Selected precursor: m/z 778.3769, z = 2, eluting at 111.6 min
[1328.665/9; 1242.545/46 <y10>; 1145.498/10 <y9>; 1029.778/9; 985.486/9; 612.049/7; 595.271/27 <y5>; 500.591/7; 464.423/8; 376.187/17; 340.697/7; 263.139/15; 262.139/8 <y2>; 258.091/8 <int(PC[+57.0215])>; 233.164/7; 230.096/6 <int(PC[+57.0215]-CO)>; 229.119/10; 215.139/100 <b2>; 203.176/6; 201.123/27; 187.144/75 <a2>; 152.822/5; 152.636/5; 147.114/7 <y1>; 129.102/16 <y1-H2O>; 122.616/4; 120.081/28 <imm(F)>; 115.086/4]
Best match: TLVPC[+57.0215]NLYGEFDK
Conf.: high
PTMs: carbamidomethylation on C5
Formula: C70H106N16O22S
Calculated mass: 1554.7388 Da
Precursor mass error: +0.3 ppm
Backbone bonds with an ion: 6 of 12
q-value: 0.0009
Neutral mass: 1554.739 Da
Order not fixed by the main ion series: T1-L2, C5-Y8, G9-F11

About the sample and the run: Experimental condition: organism: Helicobacter pylori. Peptides were produced with trypsin as the protease.